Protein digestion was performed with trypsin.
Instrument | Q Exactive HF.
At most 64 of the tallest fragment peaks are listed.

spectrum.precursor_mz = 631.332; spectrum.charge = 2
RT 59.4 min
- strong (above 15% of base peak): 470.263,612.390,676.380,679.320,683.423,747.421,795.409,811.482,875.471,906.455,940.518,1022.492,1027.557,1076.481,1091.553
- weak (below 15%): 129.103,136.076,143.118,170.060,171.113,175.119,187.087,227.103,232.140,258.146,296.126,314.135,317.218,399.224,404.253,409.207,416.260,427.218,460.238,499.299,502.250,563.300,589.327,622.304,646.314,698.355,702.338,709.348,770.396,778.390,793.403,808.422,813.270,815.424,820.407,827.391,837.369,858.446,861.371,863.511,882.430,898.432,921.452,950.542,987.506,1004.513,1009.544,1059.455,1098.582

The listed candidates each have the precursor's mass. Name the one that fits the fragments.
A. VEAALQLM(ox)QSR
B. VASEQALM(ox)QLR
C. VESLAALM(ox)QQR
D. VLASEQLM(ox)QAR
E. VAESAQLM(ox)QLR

VASEQALM(ox)QLR, labeled B. Compare the matched b and y ions: 2 for A, 10 for B, 1 for C, 1 for D and 7 for E.

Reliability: 99%
Assigned peaks: y1 175.119; y3 416.260; y4 563.300; y5 676.380; y6 747.421; y7 875.471; y8 1004.513; y9 1091.553; b2 171.113; b3 258.146; y4-CH4SO 499.299; y6-CH4SO 683.423; y7-CH4SO 811.482; y7-NH3 858.446; y8-CH4SO 940.518; y8-NH3 987.506; y9-CH4SO 1027.557; a2 143.118